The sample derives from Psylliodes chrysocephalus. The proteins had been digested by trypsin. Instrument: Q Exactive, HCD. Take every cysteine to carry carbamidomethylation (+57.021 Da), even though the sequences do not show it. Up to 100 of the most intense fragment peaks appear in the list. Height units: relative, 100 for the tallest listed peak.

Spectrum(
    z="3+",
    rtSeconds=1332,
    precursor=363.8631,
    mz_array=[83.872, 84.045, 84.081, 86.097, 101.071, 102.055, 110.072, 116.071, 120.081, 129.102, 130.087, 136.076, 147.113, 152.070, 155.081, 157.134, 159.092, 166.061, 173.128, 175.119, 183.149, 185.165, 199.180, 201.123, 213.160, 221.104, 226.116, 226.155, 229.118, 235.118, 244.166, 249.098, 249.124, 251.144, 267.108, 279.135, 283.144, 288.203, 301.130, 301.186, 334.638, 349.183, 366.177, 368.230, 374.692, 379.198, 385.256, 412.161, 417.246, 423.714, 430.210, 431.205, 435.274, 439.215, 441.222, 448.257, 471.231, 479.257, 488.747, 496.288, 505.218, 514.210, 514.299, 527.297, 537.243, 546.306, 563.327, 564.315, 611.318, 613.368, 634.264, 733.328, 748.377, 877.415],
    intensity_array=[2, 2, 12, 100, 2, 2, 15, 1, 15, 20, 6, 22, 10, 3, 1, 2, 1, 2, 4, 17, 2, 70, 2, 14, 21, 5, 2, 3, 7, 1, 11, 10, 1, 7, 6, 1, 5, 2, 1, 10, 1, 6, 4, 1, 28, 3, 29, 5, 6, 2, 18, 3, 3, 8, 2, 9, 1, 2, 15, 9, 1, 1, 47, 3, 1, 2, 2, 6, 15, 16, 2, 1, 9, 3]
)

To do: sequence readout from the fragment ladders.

The neutral mass of the precursor (m/z 363.8631, 3+) is 1088.567 Da.

y ions in order from the C-terminus, measured from water plus a proton (19.018):
y1 147.113: +128.095 = K
y2 244.166: +97.053 = P
y3 301.186: +57.020 = G
y4 448.257: +147.071 = F
y5 611.318: +163.061 = Y
y6 748.377: +137.059 = H
y7 877.415: +129.038 = E
Delta mass, final y ion to intact peptide (MH+): 212.16 = possibly L/I + V (order not shown)

The b series goes from the N-terminus, and its starting value is a proton (1.007):
b2 213.160: +212.153 = possibly L/I + V (order not shown)
b4 479.257: +266.097 = possibly E + H (order not shown)

That gives (212.153 Da)EHYFGPK; these steps do not settle the rest.

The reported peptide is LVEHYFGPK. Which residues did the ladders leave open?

- LV: calculated 212.152, observed 212.153
Whole peptide: calculated 1088.565 Da, measured 1088.567.

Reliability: 99%
Fragment assignments:
imm. L/I	86.10
a2	185.17
y6++	374.69
imm. Y	136.08
b2	213.16
y1-H2O	129.10
y7-H2O++	430.21
imm. F	120.08
imm. H	110.07
y8++	488.75
y5	611.32
internal VE-CO	201.12
imm. K-NH3	84.08
y2	244.17
y1	147.11
internal EH-H2O	249.10
y3	301.19
y4	448.26
y6	748.38
y7++	439.22
internal VE	229.12
y1-NH3	130.09
internal EH	267.11
y6-NH3++	366.18
y2-H2O	226.16
y7	877.42
imm. E-H2O	84.05
imm. E	102.06
b4	479.26
b7++	423.71
internal HYFG	505.22
internal HY	301.13
internal GP	155.08